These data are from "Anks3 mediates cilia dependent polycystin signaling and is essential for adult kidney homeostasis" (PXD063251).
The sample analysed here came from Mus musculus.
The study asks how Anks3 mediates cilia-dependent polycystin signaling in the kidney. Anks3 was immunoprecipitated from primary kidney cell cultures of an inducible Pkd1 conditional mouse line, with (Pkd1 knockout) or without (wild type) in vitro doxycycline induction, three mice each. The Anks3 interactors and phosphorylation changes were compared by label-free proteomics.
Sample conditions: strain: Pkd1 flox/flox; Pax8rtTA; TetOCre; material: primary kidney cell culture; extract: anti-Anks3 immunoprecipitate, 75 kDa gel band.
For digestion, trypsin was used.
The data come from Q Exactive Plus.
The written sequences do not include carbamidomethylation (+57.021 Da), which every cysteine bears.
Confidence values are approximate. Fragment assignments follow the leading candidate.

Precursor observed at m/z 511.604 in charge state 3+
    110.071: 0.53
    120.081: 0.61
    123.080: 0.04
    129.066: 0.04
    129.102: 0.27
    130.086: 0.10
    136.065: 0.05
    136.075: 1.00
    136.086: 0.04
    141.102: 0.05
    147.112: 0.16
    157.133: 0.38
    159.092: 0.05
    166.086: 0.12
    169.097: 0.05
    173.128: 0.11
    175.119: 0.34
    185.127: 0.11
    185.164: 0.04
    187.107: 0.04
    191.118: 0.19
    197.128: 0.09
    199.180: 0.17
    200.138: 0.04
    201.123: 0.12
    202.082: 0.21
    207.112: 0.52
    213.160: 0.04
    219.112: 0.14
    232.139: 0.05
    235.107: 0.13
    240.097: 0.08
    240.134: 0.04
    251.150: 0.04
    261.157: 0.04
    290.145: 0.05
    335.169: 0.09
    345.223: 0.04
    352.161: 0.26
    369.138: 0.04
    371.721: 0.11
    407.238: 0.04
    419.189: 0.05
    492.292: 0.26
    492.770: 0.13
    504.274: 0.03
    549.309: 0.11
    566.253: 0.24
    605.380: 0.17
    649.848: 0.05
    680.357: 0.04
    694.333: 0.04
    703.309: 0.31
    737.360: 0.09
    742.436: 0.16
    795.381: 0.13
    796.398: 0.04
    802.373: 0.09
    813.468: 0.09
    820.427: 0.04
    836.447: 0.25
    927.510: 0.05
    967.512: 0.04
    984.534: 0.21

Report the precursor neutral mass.
Taking the proton mass 1.00728 off the m/z and then multiplying by 3 gives 1531.790 Da.

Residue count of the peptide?
Number of residues: 14.

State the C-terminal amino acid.
Residue: arginine (R).

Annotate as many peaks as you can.
y1 +R 175.119; y2 +G 232.139; y3 +L 345.223; y4 +F 492.292; y5 +I 605.380; y6 +H 742.436; y6²⁺ 371.721; y7 +A 813.468; y7²⁺ 407.238; y8 +N 927.510; y9 +G 984.534; y9²⁺ 492.770; y10²⁺ +L 549.309; y12²⁺ +SN 649.848; b2 +AY 235.107; y9-NH3 967.512; b7-NH3 703.309; a2 207.112; int. SN 202.082; int. HI 251.150; int. IF 261.157; Imm-H 110.071; Imm-F 120.081; Imm-Y 136.075

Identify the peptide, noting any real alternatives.
AYSNLGNAHIFLGR
How sure: 99%
Not ruled out: n/a

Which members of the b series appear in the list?
b2.

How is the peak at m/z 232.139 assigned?
m/z 232.139 corresponds to y2, i.e. the last 2 residues (GR), charge 1+.